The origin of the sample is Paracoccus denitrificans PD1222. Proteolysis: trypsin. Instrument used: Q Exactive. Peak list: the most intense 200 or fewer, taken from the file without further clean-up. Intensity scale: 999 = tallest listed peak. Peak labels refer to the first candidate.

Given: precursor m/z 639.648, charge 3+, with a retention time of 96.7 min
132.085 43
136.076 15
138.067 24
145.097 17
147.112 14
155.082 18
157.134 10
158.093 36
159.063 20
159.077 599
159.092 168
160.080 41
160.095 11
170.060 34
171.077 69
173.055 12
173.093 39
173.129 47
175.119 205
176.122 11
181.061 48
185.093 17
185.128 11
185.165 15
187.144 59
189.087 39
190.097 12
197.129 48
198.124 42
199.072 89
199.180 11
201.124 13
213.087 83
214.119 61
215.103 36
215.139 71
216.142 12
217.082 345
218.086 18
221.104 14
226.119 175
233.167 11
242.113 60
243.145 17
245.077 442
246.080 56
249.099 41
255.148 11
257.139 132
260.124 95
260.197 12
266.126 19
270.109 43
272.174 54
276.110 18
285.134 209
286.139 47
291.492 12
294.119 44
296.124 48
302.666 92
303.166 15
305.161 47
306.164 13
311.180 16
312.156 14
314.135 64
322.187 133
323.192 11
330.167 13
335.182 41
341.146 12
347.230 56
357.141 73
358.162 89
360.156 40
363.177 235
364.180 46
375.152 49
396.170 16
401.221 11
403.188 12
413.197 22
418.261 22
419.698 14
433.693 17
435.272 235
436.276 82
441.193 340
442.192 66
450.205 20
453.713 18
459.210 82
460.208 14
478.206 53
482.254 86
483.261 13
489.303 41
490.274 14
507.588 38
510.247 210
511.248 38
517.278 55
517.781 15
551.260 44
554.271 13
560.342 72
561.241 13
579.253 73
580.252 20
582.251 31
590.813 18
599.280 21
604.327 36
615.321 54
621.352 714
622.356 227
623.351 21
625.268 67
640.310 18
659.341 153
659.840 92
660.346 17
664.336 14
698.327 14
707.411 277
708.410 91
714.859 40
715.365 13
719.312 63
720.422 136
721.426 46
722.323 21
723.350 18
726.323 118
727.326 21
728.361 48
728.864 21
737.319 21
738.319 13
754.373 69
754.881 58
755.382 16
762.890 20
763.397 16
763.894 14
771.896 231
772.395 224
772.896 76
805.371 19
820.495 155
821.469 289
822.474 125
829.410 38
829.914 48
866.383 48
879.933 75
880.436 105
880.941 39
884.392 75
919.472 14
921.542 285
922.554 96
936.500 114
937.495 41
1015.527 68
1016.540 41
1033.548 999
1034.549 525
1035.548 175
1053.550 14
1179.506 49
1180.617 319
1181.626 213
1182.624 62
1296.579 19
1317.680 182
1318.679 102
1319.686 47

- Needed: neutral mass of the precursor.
  It is 1915.922 Da, since (m/z − 1.00728) × 3 gives that value.

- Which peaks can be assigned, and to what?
  y1 +R (175.119) | y2 +F (322.187) | y3 +L (435.272) | y4 +W (621.352) | y4²⁺ (311.180) | y5 +V (720.422) | y6 +T (821.469) | y7 +D (936.500) | y8 +P (1033.548) | y8²⁺ (517.278) | y9 +F (1180.617) | y9²⁺ (590.813) | y10 +H (1317.680) | y10²⁺ (659.341) | y12²⁺ +PQ (771.896) | y13²⁺ +D (829.410) | y14²⁺ +T (879.933) | b2 +SA (159.077) | b3 +T (260.124) | b4 +D (375.152) | b7 +PQH (737.319) | b8 +F (884.392) | b12 (1296.579) | y1-NH3 (158.093) | y2-NH3 (305.161) | y4-NH3 (604.327) | y4-NH3²⁺ (302.666) | y7-NH3 (919.472) | y11-NH3²⁺ (714.859) | y12-H2O²⁺ (762.890) | b3-H2O (242.113) | b4-H2O (357.141) | b6-H2O (582.251) | b7-H2O (719.312) | b7-H2O²⁺ (360.156) | b8-H2O (866.383) | b8-H2O²⁺ (433.693) | b11-H2O (1179.506) | int AT-CO (145.097) | int AT-H2O (155.082) | int AT (173.093) | int TV-CO (173.129) | int DP-CO (185.093) | int TD-CO (189.087) | int PQ-CO (198.124) | int TD-H2O (199.072) | int TV (201.124) | int DP (213.087) | int TD (217.082) | int PQ (226.119) | int HF-CO (257.139) | int QH (266.126) | int HF (285.134) | int TDP-H2O (296.124) | int TDP (314.135) | int DPQ (341.146) | int PQH (363.177) | int QHF (413.197) | int TDPQ (442.192) | int DPQH (478.206) | int PQHF (510.247) | int PDTVW (599.280) | int PQHFPD (722.323) | immonium W (159.092) | b2 M+1 (160.080) | immonium W M+1 (160.095) | y1 M+1 (176.122) | int TD M+1 (218.086) | int HF M+1 (286.139) | y4-NH3²⁺ M+1 (303.166) | y2-NH3 M+1 (306.164) | y2 M+1 (323.192) | int PQH M+1 (364.180) | y3 M+1 (436.276) | int PQHF M+1 (511.248) | y8²⁺ M+1 (517.781) | y4 M+1 (622.356) | y10²⁺ M+1 (659.840) | y10²⁺ M+2 (660.346) | y11-NH3²⁺ M+1 (715.365) | y5 M+1 (721.426) | b7 M+1 (738.319) | y12-H2O²⁺ M+1 (763.397) | y12-H2O²⁺ M+2 (763.894) | y12²⁺ M+1 (772.395) | y12²⁺ M+2 (772.896) | y6 M+1 (822.474) | y13²⁺ M+1 (829.914) | y14²⁺ M+1 (880.436) | y14²⁺ M+2 (880.941) | y7 M+1 (937.495) | y8 M+1 (1034.549) | y8 M+2 (1035.548) | y9 M+1 (1181.626) | y9 M+2 (1182.624) | y10 M+1 (1318.679) | y10 M+2 (1319.686)

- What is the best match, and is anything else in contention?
  SATDPQHFPDTVWLFR
Conf.: very strong, 99%

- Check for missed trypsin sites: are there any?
  The peptide contains none.

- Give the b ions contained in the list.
  b2, b3, b4, b7, b8 and b12.

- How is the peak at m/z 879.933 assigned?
  It is y14²⁺ at m/z 879.933: the last 14 residues (TDPQHFPDTVWLFR), charge 2+.